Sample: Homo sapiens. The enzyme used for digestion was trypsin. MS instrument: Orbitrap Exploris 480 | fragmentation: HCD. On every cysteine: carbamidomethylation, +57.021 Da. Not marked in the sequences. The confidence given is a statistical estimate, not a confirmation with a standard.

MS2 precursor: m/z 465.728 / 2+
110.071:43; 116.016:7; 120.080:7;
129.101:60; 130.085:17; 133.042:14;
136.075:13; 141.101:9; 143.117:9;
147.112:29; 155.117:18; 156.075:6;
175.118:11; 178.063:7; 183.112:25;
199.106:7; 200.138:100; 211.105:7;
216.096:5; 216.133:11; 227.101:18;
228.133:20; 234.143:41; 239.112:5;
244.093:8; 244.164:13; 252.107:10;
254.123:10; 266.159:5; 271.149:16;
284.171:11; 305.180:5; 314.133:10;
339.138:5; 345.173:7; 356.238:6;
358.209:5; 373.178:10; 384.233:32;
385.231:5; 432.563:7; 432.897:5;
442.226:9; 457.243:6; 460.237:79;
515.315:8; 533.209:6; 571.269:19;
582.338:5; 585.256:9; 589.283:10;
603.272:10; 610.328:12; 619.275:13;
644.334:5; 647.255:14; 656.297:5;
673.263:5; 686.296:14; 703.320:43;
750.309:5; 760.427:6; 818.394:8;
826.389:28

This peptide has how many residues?
Residues: 8.

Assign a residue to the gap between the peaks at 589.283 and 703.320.
The two peaks differ by 114.037; this matches asparagine (N), residue mass 114.043.

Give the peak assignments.
129.101 [y1-H2O] | 130.085 [y1-NH3] | 147.112 [y1] | 199.106 [internal EP-CO] | 200.138 [a2] | 211.105 [b2-NH3] | 216.096 [internal NE-CO] | 216.133 [y2-H2O] | 227.101 [internal EP] | 228.133 [b2] | 234.143 [y2] | 244.093 [internal NE] | 314.133 [internal PES] | 345.173 [y3-H2O] | 442.226 [y4-H2O] | 460.237 [y4] | 571.269 [y5-H2O] | 589.283 [y5] | 686.296 [y6-NH3] | 703.320 [y6]

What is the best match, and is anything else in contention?
NLNEPESK, almost certain